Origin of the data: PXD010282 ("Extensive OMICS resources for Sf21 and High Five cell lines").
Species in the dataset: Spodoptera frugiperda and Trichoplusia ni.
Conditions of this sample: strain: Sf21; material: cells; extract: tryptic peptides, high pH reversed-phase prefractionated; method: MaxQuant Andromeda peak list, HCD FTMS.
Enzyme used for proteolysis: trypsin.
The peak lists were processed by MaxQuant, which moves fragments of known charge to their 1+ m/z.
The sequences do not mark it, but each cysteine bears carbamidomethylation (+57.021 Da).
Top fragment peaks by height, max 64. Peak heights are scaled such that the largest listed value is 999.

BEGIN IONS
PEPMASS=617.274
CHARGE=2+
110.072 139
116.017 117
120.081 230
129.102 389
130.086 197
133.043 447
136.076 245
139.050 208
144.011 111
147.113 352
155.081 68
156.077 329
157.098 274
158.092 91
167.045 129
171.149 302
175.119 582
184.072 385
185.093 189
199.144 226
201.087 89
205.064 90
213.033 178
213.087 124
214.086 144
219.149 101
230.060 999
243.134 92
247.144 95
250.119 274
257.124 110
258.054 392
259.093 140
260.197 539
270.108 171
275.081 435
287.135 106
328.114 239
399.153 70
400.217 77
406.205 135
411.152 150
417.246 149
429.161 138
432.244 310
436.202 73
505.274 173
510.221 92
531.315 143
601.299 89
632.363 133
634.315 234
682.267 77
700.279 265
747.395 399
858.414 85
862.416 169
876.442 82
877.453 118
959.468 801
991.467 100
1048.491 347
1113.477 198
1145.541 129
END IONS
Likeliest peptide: CNPDDTVGDLK
Match confidence: high, 99%
Modified residues: only the fixed ones
Molecular formula: C49H80N14O21S
Calculated monoisotopic mass: 1232.5343 Da
Explained intensity: 36%
From protein: Ubiquitin-like protein 5 (LOC118262442, A0A2H1VA72)
Protein positions: 18-28
Organism: Spodoptera frugiperda
Assignments: 147.113: y1; 260.197: y2; 432.244: y4; 531.315: y5; 632.363: y6; 747.395: y7; 862.416: y8; 959.468: y9; 275.081: b2; 129.102: y1-H2O; 130.086: y1-NH3; 258.054: b2-NH3; 133.043: a1; 328.114: internal-PDD; 429.161: internal-PDDT